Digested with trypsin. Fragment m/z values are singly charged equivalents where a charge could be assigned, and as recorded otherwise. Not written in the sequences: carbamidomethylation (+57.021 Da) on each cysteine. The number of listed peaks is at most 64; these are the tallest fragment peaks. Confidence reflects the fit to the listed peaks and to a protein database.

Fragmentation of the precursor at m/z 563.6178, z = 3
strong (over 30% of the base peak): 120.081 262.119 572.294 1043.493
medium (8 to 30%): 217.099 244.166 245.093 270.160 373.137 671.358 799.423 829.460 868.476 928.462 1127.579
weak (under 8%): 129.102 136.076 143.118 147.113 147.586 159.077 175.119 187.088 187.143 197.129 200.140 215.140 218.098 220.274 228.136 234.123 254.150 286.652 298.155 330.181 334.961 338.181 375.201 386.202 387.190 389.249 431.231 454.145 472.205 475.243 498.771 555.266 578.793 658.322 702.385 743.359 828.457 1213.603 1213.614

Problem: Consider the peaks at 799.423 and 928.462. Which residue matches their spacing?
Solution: It works out to 129.039, which fits glutamate (E) (residue mass 129.043).

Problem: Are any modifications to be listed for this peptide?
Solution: Yes, deamidation on N7.

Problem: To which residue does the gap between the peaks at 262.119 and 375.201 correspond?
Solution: The residue matching the gap of 113.082 is leucine or isoleucine (L/I), residue mass 113.084.

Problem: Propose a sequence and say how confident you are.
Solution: FNLTGLN(deam)EQVPHYR - very strong

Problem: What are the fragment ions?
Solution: 175.119 -> y1; 338.181 -> y2; 475.243 -> y3; 572.294 -> y4; 286.652 -> y4^2+; 671.358 -> y5; 799.423 -> y6; 928.462 -> y7; 1043.493 -> y8; 578.793 -> y9^2+; 1213.603 -> y10; 262.119 -> b2; 375.201 -> b3; 555.266 -> y4-NH3; 245.093 -> b2-NH3; 234.123 -> a2; 159.077 -> internal TG; 187.143 -> internal LT-CO; 197.129 -> internal VP; 200.140 -> internal NL-CO; 215.140 -> internal LT; 228.136 -> internal NL; 373.137 -> internal N(deam)EQ; 386.202 -> internal NLTG; 387.190 -> internal TGLN(deam); 472.205 -> internal N(deam)EQV; 120.081 -> F immonium; 136.076 -> Y immonium